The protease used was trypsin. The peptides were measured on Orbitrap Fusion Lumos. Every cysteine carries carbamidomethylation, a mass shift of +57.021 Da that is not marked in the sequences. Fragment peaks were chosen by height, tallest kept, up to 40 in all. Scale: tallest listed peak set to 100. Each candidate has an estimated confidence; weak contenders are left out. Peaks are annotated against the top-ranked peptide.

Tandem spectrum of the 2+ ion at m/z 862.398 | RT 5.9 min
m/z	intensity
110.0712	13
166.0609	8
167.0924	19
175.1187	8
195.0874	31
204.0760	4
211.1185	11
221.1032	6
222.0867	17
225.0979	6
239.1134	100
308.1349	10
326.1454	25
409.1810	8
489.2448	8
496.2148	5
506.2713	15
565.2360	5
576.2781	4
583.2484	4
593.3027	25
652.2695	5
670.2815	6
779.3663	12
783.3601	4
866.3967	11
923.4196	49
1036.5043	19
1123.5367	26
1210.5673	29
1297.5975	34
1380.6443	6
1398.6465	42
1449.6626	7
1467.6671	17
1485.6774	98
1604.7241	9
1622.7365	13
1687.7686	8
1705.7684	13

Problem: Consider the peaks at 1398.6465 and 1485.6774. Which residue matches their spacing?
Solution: Delta = 87.0309; match: serine (S) (residue mass 87.0320).

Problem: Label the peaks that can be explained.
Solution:
110.07 imm. H
175.12 y1
211.12 a2
221.10 b2-H2O
225.10 int(HS)
239.11 b2
308.13 b3-H2O
326.15 b3
409.18 b4-H2O
489.24 y4-NH3
496.21 b5-H2O
506.27 y4
576.28 y5-NH3
583.25 b6-H2O
593.30 y5
670.28 b7-H2O
779.37 y7
783.36 b8-H2O
866.40 y8
923.42 y9
1036.50 y10
1123.54 y11
1210.57 y12
1297.60 y13
1380.64 y14-H2O
1398.65 y14
1467.67 y15-H2O
1485.68 y15
1604.72 y16-H2O
1622.74 y16

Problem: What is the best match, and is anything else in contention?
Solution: THSTSSSLGSGESPFSR, almost certain

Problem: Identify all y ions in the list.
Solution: y1, y4, y5, y7, y8, y9, y10, y11, y12, y13, y14, y15 and y16.

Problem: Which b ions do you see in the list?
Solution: b2 and b3.

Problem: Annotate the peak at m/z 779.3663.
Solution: What appears at m/z 779.3663 is y7, namely the last 7 residues (GESPFSR), charge 1+.

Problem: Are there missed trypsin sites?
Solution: Missed sites: 0.